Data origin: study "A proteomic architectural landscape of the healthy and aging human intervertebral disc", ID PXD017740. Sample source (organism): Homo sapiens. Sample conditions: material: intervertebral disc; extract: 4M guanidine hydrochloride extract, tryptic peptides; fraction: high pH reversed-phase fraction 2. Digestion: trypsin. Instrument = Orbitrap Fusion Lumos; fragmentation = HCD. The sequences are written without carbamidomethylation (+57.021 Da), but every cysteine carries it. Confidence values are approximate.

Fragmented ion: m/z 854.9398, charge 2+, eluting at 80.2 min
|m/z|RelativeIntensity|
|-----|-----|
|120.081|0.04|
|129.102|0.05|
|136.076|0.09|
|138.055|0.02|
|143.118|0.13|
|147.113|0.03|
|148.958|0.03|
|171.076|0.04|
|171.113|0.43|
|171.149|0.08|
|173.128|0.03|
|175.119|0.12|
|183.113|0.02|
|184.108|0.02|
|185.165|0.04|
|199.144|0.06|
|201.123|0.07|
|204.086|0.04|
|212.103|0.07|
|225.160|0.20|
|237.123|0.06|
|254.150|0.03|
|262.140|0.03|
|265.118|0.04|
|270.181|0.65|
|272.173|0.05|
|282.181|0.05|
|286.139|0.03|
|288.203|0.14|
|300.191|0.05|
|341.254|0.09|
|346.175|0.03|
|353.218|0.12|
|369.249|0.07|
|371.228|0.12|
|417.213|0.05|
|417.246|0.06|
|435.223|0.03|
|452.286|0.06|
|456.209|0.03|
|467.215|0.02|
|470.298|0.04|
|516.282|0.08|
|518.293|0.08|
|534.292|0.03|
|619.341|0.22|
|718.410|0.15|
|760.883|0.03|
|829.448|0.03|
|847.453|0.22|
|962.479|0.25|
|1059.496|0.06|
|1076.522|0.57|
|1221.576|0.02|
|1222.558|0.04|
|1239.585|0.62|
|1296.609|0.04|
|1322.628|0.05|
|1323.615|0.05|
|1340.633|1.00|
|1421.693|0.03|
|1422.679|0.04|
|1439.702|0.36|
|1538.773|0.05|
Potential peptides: {"VAVVTYNN(+0.98)EVTTEIR": "near certain"}
Modifications: deamidation on N8
Theoretical neutral mass: 1707.8679 Da
Explained intensity: 84%
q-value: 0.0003
Source protein: Collagen alpha-3(VI) chain (COL6A3, P12111)
Residues: 2445-2459
Precursor neutral mass: 1707.865 Da
Ion assignments:
y11: 1340.633
b3: 270.181
y10: 1239.585
y9: 1076.522
b2: 171.113
y12: 1439.702
y8: 962.479
y7: 847.453
y5: 619.341
y6: 718.410
y2: 288.203
a2: 143.118
y1: 175.119
int(AVVT): 371.228
a4: 341.254
immonium Y: 136.076
int(VV-CO): 171.149
y4: 518.293
b4: 369.249
int(VT): 201.123
int(VV): 199.144
y9-NH3: 1059.496
int(TY-CO): 237.123
y3: 417.246
b5-H2O: 452.286
y11-NH3: 1323.615
int(VVT): 300.191
int(VVT-H2O): 282.181
y11-H2O: 1322.628
y13: 1538.773
y10-NH3: 1222.558
y12-NH3: 1422.679
int(TY): 265.118
b5: 470.298
y13-H2O^2: 760.883
int(VT-CO): 173.128
y7-H2O: 829.448
y10-H2O: 1221.576
int(VT-H2O): 183.113